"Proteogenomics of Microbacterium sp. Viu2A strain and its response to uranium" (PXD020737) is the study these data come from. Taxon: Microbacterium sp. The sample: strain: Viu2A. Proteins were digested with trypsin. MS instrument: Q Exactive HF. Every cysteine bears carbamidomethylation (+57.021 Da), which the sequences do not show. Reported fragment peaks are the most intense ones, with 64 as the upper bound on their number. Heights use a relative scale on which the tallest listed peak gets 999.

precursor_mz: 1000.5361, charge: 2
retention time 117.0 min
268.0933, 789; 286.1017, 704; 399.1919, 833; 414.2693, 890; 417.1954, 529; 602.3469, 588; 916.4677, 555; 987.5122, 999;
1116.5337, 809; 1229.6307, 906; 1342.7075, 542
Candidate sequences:
1. DTSLIQLLEADQATSPVAK: 0.90
Molecular formula: C86H146N22O32
Calculated monoisotopic mass: 1999.0474 Da
Mass error: +5.1 ppm
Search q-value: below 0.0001
Neutral mass: 1999.058 Da
Order not shown by the fragments: D1-L4, I5-Q6, L8-E9, D11-A13, T14-S15, P16-K19
Fragment ions:
b3-H2O	286.1017
y4	414.2693
b4	417.1954
y6	602.3469
y9	916.4677
y10	987.5122
y12	1229.6307
y13	1342.7075